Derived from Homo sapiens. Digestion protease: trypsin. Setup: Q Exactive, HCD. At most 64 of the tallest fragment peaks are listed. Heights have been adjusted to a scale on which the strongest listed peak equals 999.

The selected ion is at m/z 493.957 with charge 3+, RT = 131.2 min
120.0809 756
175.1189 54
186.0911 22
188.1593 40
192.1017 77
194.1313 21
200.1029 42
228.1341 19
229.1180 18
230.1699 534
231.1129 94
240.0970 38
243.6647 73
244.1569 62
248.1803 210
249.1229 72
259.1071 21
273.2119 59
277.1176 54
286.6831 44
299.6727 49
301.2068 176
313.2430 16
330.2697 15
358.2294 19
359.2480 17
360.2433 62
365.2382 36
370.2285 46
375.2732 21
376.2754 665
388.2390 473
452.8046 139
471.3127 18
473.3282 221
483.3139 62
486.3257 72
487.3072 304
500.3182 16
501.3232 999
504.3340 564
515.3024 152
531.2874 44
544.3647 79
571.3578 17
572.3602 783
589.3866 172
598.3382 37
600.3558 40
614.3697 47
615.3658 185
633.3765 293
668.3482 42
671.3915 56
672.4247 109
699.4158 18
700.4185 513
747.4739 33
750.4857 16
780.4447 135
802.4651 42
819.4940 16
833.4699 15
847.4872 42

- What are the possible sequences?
  #1 (tmt)-ASLAQFEQK(tmt) 0.99

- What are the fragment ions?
  376.2754 (y1), 504.3340 (y2), 633.3765 (y3), 780.4447 (y4), 301.2068 (b1), 388.2390 (b2), 501.3232 (b3), 572.3602 (b4), 700.4185 (b5), 847.4872 (b6), 359.2480 (y1-NH3), 486.3257 (y2-H2O), 487.3072 (y2-NH3), 244.1569 (y2-NH3^2+), 615.3658 (y3-H2O), 370.2285 (b2-H2O), 483.3139 (b3-H2O), 273.2119 (a1), 360.2433 (a2), 473.3282 (a3), 544.3647 (a4), 672.4247 (a5), 819.4940 (a6), 200.1029 (int. AQ), 249.1229 (int. FE-CO), 259.1071 (int. FE-H2O), 277.1176 (int. FE), 120.0809 (F immonium), 230.1699 (tag ion)

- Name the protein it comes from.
  Nesprin-2 (SYNE2, Q8WXH0), residues 5028 to 5036.